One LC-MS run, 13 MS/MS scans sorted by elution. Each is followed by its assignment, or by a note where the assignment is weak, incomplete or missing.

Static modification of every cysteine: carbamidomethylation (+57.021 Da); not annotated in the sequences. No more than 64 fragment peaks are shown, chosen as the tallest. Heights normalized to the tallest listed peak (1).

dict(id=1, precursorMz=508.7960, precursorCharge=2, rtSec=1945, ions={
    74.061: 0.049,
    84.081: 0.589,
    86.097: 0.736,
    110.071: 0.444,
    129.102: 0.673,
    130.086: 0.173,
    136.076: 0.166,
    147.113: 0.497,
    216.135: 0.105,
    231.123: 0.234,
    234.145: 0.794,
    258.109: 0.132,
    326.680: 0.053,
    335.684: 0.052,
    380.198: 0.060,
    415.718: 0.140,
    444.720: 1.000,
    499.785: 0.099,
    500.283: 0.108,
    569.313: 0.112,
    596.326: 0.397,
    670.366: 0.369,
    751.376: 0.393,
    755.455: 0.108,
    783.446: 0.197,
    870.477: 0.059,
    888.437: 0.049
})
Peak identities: immonium T 74.061, immonium K-NH3 84.081, immonium L/I 86.097, y1-H2O 129.102, y1-NH3 130.086, y1 147.113, y2-H2O 216.135, y2 234.145, b7-H2O++ 326.680, b7++ 335.684, precursor-H2O++ 499.785, precursor-NH3++ 500.283, b6 569.313, b7 670.366, a8 755.455, b8 783.446, b9 870.477
ID: RAGAVNTLSK
Assignment confidence: 85%
Calculated mass: 1015.5774 Da

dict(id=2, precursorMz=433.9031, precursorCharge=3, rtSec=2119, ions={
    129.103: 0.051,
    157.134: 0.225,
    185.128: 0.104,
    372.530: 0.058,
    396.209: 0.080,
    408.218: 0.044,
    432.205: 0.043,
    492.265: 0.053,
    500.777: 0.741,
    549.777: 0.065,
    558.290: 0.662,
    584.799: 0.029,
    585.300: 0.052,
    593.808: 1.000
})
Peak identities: a2 157.134, b2 185.128, y9+++ 372.530, y10+++ 396.209, y6++ 408.218, y3 432.205, y8-NH3++ 492.265, y8++ 500.777, y9-NH3++ 549.777, y9++ 558.290, y10-H2O++ 584.799, y10-NH3++ 585.300, y10++ 593.808
ID: IADGKLNRPCR
Assignment confidence: 98%
Calculated mass: 1298.6877 Da; Source protein: Bifunctional protein PutA (putA, Q88D80)

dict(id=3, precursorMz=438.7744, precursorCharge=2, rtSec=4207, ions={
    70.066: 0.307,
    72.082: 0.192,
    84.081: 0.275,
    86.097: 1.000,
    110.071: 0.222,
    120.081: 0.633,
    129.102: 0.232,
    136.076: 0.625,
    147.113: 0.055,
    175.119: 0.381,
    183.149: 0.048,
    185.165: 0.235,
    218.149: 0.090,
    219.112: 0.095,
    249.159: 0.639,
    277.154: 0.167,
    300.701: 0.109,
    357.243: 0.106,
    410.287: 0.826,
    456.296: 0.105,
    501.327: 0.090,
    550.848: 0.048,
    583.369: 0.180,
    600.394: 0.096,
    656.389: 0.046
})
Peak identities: immonium V 72.082, immonium L/I 86.097, immonium Y 136.076, y1 175.119, a2 249.159, b2 277.154, y5++ 300.701, y6++ 357.243, y4 501.327, y5-NH3 583.369, y5 600.394
ID: YLVGIRR
Assignment confidence: 80%

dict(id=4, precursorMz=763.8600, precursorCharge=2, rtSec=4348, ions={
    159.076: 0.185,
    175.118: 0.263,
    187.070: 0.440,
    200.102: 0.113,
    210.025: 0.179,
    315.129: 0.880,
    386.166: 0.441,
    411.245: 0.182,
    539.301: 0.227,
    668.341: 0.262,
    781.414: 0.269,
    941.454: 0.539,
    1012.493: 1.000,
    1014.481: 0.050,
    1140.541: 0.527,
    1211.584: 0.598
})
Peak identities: a2 159.076, y1 175.118, b2 187.070, internal AQ 200.102, b3 315.129, b4 386.166, y3 411.245, y4 539.301, y5 668.341, y7 941.454, y8 1012.493, y9 1140.541, y10 1211.584
ID: DAQAQACIEQHVR selected as M+1
Assignment confidence: 90%
Calculated mass: 1524.7103 Da

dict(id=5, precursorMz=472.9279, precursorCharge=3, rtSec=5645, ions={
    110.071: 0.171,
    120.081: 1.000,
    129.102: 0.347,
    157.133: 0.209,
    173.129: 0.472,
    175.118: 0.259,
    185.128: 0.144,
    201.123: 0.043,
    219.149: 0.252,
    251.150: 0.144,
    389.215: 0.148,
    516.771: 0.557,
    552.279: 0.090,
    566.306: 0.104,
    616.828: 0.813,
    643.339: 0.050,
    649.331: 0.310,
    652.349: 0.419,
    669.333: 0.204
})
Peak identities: a2 157.133, internal TV-CO 173.129, y1 175.118, b2 185.128, internal TV 201.123, y9++ 516.771, y10++ 566.306, y11++ 616.828, y12-H2O++ 643.339, y12++ 652.349
ID: LATVSAWATGQRR
Assignment confidence: 90%
Calculated mass: 1415.7633 Da; Source protein: Adenosine 5'-phosphosulfate reductase (cysH, Q88KG2)

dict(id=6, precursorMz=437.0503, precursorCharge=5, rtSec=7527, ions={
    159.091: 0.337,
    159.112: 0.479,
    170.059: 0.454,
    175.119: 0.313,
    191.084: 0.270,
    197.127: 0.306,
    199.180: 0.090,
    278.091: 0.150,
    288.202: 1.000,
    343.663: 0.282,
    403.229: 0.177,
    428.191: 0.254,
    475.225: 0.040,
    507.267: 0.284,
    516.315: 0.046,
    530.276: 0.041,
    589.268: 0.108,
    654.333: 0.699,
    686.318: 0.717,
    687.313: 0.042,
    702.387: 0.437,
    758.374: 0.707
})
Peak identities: nothing assigned
ID: unknown

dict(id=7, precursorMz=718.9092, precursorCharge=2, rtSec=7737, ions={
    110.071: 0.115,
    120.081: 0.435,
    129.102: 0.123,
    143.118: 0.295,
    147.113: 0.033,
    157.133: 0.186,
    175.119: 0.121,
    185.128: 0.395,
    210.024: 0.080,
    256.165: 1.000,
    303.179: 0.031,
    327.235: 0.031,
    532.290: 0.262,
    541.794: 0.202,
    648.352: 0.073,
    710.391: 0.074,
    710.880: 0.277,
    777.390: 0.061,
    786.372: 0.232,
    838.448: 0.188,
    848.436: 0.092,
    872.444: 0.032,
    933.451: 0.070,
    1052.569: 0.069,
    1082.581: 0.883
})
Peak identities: y1-H2O 129.102, y1 147.113, a2 157.133, b2 185.128, b3 256.165, y11++ 541.794, precursor-NH3++ 710.391, y9 872.444, y11 1082.581
ID: AIAVPLNEGAGPSLK
Assignment confidence: 85%
Calculated mass: 1435.8035 Da; Source protein: Polyamine ABC transporter, permease protein (PP_0413, Q88QS5)

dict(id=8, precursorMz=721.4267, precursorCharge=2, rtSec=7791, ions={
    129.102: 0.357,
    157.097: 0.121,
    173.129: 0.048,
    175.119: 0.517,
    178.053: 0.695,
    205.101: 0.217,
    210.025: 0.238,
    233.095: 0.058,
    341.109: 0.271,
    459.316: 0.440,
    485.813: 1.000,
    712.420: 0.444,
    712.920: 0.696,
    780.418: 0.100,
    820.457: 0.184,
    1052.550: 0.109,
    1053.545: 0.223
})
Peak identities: nothing assigned
ID: unidentified

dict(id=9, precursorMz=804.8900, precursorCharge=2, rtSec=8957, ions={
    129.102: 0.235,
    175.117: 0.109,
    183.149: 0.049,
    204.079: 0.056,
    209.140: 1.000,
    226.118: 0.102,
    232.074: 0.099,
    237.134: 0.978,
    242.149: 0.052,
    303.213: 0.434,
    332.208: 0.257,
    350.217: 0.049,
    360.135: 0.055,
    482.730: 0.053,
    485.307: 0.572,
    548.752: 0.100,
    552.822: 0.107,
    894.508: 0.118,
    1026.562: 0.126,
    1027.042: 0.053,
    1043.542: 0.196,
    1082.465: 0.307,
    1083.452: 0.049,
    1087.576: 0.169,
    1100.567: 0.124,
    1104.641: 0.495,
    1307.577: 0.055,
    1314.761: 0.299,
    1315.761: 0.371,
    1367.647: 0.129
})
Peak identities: nothing assigned
ID: no peptide assigned

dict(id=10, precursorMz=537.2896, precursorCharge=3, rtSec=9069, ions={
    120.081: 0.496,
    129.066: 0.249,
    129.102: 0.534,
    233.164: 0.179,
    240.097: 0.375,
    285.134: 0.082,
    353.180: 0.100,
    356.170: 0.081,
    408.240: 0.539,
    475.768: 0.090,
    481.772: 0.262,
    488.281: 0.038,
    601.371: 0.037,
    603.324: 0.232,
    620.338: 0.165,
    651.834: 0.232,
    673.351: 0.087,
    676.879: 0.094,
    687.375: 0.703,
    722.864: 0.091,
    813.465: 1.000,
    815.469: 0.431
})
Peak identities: immonium F 120.081, b2-H2O 240.097, internal FH 285.134, b3-H2O 353.180, internal AFH 356.170, y8++ 475.768, y5 603.324, y11++ 620.338, y12++ 676.879, y7 813.465
ID: EQLAAFHPLPVTMR
Assignment confidence: 90%
Calculated mass: 1608.8446 Da; Source protein: phosphoenolpyruvate--protein phosphotransferase (ptsP, Q88CN5)

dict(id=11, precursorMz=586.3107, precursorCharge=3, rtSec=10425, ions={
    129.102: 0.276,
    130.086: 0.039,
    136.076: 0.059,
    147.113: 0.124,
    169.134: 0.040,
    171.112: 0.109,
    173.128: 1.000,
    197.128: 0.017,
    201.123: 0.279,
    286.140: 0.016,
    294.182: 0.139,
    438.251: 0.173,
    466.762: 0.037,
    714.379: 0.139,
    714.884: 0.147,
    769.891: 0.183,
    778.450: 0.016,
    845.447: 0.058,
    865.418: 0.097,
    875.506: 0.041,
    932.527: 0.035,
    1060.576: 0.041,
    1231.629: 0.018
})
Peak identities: y1-H2O 129.102, y1-NH3 130.086, y1 147.113, a2 173.128, y3++ 197.128, b2 201.123, y2 294.182, y12++ 714.379, y12++ 13C 714.884, y13-H2O++ 769.891, y7 845.447, y10 1231.629
ID: TVEPVEEKFTGFVFK
Assignment confidence: 60%
Other candidates: TVEPVEEKFSGFIFK - 35%
Another sequence also explains some of the peaks.

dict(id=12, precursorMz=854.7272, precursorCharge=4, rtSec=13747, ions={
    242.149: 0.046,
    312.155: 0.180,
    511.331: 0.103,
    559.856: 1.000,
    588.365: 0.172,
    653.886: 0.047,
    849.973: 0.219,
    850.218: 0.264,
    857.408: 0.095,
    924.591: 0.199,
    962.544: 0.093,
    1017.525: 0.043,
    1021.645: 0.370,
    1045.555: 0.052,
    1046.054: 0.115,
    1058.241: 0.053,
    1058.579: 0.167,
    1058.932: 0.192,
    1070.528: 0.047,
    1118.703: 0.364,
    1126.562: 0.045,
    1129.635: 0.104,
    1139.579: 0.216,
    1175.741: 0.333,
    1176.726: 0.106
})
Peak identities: b2 242.149, b3-NH3 312.155, y9++ 511.331, y10++ 559.856, y11++ 588.365, precursor-H2O++++ 850.218, y8 924.591, y9 1021.645, y30+++ 1058.932, y10 1118.703, y11 1175.741
ID: QLSAEGVLSLRPDVLVGTEEM[Oxidation]GPPPVLAQIRK
Assignment confidence: 60%

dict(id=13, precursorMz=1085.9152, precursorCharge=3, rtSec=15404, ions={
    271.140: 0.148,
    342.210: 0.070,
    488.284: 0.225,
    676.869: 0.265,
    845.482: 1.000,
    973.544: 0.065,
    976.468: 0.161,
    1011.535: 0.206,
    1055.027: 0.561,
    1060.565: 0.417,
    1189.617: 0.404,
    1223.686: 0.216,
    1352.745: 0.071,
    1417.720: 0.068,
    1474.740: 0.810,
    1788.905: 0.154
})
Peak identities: nothing assigned
ID: none found

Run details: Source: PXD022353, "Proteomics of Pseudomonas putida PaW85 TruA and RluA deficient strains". Species: Pseudomonas putida KT2440. Sample conditions: strain: PaW85 (KT2440 isogenic); material: whole cells; genotype: truA deletion; medium: M9 glucose + casamino acids; time: mid-log phase. Peptides were produced with trypsin as the protease. Spectrometer: LTQ Orbitrap XL.